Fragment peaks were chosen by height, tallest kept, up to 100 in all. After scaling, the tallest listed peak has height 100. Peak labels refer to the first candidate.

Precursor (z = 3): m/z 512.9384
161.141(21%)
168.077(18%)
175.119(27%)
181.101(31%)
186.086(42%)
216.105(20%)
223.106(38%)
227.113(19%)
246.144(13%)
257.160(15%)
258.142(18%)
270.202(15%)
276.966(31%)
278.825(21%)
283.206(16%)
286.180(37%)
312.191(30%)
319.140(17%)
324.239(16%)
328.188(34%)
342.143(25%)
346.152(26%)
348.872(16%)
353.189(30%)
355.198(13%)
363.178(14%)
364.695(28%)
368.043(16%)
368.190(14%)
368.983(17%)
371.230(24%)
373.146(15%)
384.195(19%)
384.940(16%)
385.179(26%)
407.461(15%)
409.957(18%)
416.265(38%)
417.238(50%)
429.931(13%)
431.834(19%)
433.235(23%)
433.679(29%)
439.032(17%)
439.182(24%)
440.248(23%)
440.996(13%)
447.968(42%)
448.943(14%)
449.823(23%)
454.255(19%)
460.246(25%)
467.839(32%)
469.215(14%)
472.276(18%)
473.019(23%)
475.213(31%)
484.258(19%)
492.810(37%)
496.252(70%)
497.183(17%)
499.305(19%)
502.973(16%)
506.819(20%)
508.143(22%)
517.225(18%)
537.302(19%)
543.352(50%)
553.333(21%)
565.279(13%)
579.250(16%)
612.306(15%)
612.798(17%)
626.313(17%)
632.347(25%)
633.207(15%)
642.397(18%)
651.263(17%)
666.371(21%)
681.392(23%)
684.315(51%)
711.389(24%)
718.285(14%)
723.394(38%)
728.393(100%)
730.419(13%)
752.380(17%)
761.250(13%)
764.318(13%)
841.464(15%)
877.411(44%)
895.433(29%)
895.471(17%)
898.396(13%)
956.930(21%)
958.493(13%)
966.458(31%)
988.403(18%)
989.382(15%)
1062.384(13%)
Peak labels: 877.411 y8-H2O, 416.265 y3, 966.458 y9, 353.189 y6-H2O^2, 895.433 y8, 175.119 y1, 371.230 b4, 681.392 b8-H2O, 553.333 b6-H2O, 258.142 b3, 472.276 b5, 958.493 b11
Matches: {"SGLLTVAGDGSYQLR": "75%"}

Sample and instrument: Proteolysis: trypsin. The mass spectrometer used for acquisition was impact II.